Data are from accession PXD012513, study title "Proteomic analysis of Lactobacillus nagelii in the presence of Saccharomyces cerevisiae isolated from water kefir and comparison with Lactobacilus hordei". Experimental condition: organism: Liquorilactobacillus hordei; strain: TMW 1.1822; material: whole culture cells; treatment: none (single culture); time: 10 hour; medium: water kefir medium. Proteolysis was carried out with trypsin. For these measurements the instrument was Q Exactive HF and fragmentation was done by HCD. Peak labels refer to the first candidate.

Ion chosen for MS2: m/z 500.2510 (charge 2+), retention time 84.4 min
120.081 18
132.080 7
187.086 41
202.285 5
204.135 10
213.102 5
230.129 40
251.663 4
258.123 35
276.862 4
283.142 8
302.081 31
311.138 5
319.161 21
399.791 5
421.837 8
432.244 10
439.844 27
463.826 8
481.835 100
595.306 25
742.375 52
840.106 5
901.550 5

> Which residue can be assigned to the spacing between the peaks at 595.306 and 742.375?
Spacing 147.069 -> phenylalanine (F), residue mass 147.068.

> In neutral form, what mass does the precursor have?
Using (m/z − 1.00728) × 2, the mass is 998.487 Da.

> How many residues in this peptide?
It has 8 residues.

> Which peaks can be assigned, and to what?
y2 = 204.135, y3 = 319.161, y4 = 432.244, y5 = 595.306, y6 = 742.375, b2 = 258.123, a2 = 230.129, internal FY-CO = 283.142, internal FY = 311.138, Imm-F = 120.081

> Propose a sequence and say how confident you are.
AWFYIDGK
ID confidence: confident